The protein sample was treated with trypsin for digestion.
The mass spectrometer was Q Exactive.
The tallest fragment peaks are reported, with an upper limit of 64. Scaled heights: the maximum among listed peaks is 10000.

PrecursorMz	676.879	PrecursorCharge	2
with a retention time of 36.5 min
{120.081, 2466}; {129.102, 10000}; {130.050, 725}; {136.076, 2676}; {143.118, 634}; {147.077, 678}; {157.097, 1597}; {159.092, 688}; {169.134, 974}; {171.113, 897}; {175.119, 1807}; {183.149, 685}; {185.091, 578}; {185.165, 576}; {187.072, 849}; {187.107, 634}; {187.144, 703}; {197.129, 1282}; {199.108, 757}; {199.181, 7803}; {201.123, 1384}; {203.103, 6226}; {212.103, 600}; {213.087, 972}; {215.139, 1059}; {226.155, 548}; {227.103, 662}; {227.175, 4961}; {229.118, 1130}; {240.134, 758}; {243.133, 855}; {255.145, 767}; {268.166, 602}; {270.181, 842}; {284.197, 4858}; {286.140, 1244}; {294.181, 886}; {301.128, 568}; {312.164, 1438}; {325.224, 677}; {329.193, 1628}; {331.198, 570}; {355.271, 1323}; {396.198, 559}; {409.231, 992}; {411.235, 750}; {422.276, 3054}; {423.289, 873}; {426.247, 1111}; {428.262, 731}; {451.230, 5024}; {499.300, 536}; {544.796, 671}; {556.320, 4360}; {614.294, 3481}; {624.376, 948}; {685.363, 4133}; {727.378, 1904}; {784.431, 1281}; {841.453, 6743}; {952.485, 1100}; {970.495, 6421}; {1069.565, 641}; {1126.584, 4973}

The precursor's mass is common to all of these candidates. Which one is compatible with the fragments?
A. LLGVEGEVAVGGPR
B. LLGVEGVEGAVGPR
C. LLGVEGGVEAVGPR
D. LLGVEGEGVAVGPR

LLGVEGVEGAVGPR, option B.

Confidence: confident, 99%
Assigned peaks:
129.102  internal GV-CO
143.118  internal LG-CO
157.097  internal GV
171.113  internal LG
175.119  y1
187.072  internal EG
199.181  a2
201.123  internal VE-CO
227.175  b2
229.118  internal VE
255.145  y2-NH3
270.181  internal LGV
284.197  b3
286.140  internal GVE
312.164  y3-NH3
329.193  y3
411.235  y4-NH3
428.262  y4
499.300  y5
556.320  y6
685.363  y7
784.431  y8
841.453  y9
952.485  y10-H2O
970.495  y10
1069.565  y11
1126.584  y12